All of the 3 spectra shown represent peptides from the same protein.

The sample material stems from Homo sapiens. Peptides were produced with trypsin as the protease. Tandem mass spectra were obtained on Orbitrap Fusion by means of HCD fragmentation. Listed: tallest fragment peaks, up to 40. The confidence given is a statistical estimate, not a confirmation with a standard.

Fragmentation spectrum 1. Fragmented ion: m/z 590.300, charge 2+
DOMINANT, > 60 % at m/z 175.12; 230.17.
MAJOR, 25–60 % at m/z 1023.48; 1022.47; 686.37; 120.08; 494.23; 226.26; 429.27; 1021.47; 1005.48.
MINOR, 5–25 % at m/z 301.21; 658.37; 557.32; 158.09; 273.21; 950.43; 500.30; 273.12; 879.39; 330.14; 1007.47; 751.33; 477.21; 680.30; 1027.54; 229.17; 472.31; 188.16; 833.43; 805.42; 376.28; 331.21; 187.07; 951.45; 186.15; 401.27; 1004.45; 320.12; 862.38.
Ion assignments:
  120.08 immonium F
  158.09 y1-17
  175.12 y1
  187.07 GE internal
  230.17 cleaved tag
  273.12 y2-17
  273.21 a1
  301.21 b1
  320.12 FGD internal
  330.14 y3-17
  401.27 a2
  429.27 b2
  472.31 a3
  477.21 y4-17
  494.23 y4
  500.30 b3
  557.32 b4
  658.37 a5
  680.30 y6
  686.37 b5
  751.33 y7
  833.43 b6
  879.39 y8
  1005.48 b8
Proposed peptide: (+229.16)-AQAGEFGDR, probability 99%

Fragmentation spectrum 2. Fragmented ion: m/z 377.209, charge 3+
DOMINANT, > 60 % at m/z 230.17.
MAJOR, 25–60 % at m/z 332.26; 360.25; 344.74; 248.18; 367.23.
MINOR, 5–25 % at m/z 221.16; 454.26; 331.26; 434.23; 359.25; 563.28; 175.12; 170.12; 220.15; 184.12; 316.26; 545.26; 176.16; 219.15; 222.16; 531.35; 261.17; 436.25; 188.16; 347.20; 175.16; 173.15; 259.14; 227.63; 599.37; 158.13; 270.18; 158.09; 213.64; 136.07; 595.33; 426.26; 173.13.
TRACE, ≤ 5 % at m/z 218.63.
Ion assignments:
  158.09 y1-17
  175.12 y1
  184.12 b1^2
  218.63 b2-18^2
  227.63 b2^2
  230.17 cleaved tag
  259.14 y2-17
  347.20 y3
  367.23 b1
  426.26 a2
  434.23 y4
  436.25 b2-18
  454.26 b2
  545.26 y5-18
  563.28 y5
Proposed peptide: (+229.16)-HSLESATR, probability 99%

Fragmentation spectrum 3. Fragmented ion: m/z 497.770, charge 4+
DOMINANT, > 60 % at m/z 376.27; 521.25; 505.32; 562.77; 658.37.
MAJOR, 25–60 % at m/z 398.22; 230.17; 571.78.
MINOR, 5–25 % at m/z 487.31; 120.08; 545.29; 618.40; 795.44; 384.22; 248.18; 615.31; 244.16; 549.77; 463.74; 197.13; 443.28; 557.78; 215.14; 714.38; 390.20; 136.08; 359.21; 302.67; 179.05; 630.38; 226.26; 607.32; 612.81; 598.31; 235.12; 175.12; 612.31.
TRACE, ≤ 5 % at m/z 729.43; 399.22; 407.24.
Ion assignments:
  230.17 cleaved tag
  244.16 y2-18^2
  376.27 y1
  398.22 b4^2
  463.74 b5^2
  487.31 y2-18
  505.32 y2
  521.25 b6^2
  545.29 b2
  562.77 b7-18^2
  571.78 b7^2
  612.31 b8-18^2
  612.81 b8-18^2 iso1
  618.40 y3
  630.38 a3
  658.37 b3
  729.43 y4-18
  795.44 b4
Proposed peptide: (+229.16)-EWLHMDTVELEK(+229.16), probability 99%

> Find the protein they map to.
RNA polymerase II-associated protein 1 (RPAP1, Q9BWH6).

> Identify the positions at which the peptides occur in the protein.
EWLHMDTVELEK (325-336), AQAGEFGDR (421-429), HSLESATR (575-582).

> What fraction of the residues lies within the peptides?
Of the 1393 residues in the protein, the peptides cover 29, or 2%.